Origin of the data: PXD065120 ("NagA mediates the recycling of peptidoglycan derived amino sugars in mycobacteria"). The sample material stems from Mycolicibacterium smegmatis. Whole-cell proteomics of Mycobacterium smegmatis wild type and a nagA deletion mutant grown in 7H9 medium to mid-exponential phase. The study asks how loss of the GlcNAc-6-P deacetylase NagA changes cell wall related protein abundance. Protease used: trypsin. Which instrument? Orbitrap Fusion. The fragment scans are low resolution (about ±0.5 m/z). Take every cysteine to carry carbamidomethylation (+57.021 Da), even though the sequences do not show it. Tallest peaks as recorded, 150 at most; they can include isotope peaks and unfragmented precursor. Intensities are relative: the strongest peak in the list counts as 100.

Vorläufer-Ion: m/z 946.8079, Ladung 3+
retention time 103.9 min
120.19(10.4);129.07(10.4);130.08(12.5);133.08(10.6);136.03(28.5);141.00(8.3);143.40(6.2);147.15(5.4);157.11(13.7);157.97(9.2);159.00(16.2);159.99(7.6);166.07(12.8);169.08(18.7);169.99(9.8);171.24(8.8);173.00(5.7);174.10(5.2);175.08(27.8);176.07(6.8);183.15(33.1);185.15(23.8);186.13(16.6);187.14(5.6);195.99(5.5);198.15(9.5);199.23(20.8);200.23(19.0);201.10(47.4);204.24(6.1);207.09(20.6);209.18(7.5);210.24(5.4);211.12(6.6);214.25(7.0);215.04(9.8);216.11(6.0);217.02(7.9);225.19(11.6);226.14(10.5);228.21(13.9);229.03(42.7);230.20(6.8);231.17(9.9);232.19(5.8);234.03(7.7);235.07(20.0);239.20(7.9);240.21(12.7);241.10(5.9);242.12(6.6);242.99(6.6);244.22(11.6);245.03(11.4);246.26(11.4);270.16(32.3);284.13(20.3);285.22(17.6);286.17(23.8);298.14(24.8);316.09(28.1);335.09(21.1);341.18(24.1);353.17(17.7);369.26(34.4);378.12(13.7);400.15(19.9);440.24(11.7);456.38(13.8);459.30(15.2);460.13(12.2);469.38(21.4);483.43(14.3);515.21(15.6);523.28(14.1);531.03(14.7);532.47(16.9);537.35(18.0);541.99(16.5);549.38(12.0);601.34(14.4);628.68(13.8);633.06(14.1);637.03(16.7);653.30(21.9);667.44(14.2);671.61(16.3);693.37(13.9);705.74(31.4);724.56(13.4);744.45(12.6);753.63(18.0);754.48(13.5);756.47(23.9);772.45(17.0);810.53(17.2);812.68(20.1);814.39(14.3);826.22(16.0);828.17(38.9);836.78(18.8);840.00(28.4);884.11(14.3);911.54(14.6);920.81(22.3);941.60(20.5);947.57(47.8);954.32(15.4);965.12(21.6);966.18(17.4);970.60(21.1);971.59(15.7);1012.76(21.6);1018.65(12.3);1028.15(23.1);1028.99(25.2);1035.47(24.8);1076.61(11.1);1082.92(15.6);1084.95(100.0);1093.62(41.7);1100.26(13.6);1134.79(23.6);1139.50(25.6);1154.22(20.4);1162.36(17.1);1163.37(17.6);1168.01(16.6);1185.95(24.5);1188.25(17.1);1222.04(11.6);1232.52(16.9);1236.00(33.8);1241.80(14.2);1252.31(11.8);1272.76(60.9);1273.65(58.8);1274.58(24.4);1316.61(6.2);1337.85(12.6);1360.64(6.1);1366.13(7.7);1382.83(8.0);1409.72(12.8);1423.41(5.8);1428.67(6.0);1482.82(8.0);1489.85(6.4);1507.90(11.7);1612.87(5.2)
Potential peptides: {"DLSAQGVLDVYGNPHPEVAAMVDTLAR": 0.99}
PTMs: none
Calculated monoisotopic mass: 2837.4018 Da
Precursor mass error: +0.0 ppm
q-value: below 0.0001
Source protein: ESX-1 secretion-associated protein EspG1 (espG1, A0QNI7)
Position in protein: 65-91
Species: Mycolicibacterium smegmatis
Observed mass: 2837.402 Da
Peak identities:
* 175.08 = y1+
* 1272.76 = y12+
* 637.03 = y12++
* 1409.72 = y13+
* 705.74 = y13++
* 970.60 = y18++
* 1028.15 = y19++
* 1084.95 = y20++
* 229.03 = b2+
* 316.09 = b3+
* 515.21 = b5+
* 1082.92 = b21++
* 157.11 = y1-H2O+
* 341.18 = y3-H2O+
* 211.12 = b2-H2O+
* 298.14 = b3-H2O+
* 369.26 = b4-H2O+
* 653.30 = b7-H2O+
* 201.10 = a2+
* 136.03 = imm. Y
* 1273.65 = y12+ isotope